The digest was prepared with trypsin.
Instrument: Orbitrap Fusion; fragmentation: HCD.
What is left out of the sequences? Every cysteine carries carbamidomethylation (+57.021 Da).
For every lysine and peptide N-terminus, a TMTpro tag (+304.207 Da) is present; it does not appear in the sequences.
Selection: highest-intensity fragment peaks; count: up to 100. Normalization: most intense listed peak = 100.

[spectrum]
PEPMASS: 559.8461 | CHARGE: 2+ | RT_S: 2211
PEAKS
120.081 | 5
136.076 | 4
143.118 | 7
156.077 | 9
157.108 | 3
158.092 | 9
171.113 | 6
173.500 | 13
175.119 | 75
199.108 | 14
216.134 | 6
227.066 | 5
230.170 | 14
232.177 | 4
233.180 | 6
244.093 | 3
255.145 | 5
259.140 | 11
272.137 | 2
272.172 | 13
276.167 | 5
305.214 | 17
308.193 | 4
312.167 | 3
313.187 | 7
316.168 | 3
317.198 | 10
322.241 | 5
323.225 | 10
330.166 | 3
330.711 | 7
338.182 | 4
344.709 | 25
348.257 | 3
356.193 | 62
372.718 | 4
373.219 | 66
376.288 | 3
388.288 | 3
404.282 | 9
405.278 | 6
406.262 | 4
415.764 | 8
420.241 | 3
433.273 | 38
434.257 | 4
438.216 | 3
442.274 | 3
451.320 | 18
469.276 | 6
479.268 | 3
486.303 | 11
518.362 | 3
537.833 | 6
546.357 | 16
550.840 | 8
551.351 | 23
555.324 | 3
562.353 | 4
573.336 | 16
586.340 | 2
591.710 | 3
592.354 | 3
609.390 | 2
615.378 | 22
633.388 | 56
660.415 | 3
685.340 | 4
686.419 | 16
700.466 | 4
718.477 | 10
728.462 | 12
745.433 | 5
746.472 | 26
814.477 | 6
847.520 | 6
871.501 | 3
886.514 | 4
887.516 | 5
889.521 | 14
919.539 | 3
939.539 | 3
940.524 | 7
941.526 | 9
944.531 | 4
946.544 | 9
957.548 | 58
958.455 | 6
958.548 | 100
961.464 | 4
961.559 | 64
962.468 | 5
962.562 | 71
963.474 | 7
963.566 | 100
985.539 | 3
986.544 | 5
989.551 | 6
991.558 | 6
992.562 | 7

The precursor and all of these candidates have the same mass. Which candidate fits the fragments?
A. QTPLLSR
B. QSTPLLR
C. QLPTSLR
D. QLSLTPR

QLSLTPR, listed as D.

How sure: 0.99
Fragment matches: y1 175.119, y3 373.219, y3-NH3 356.193, b3 633.388, b1 433.273, b4 746.472, b3-H2O 615.378, whole tag 305.214, y6 686.419, y5 573.336, b2 546.357, y2 272.172, b4-H2O 728.462, y4 486.303, a4 718.477, y1-NH3 158.092, parent-H2O++ 550.840, b5 847.520, y4-NH3 469.276, a1 405.278, y2-NH3 255.145, a2 518.362, y1-H2O 157.108, y5-H2O 555.324